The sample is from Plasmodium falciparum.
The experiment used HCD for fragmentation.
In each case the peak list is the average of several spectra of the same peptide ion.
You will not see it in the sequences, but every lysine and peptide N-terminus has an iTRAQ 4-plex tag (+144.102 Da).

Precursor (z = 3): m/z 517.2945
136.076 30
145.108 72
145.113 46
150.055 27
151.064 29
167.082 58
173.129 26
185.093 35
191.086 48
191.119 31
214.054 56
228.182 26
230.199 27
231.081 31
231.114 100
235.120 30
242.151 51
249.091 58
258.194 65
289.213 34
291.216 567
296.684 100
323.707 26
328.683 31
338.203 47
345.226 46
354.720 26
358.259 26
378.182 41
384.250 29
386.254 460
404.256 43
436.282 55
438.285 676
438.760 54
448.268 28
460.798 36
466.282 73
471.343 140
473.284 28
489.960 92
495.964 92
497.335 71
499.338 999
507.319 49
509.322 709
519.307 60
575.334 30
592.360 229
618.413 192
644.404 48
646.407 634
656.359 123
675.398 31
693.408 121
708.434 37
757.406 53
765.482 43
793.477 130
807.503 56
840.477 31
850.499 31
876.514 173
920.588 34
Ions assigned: 145.108 is whole tag | 230.199 is a1 | 231.081 is internal-TM(ox)-H2O | 242.151 is internal-QL | 249.091 is internal-TM(ox) | 258.194 is b1 | 291.216 is y1 | 296.684 is y4-CH4SO++ | 328.683 is y4++ | 358.259 is a2 | 386.254 is b2 | 438.285 is y2 | 471.343 is a3 | 495.964 is precursor-CH4SO+++ | 499.338 is b3 | 509.322 is y3 | 592.360 is y4-CH4SO | 618.413 is a4 | 646.407 is b4 | 656.359 is y4 | 693.408 is y5-CH4SO | 757.406 is y5 | 765.482 is a5 | 793.477 is b5 | 840.477 is y6-CH4SO | 876.514 is b6-H2O
Proposed peptides:
  LQLFFTM(ox)AFK (99%)
Modified residues: oxidation on M7
Molecular formula: C70[13C]6H116N14[15N]2O16S
Monoisotopic mass: 1548.8618 Da
Intensity explained: 78%
Bonds covered: 9 of 9
Protein match: High molecular weight rhoptry protein 2 (RhopH2, C0H571)
Location: 520-529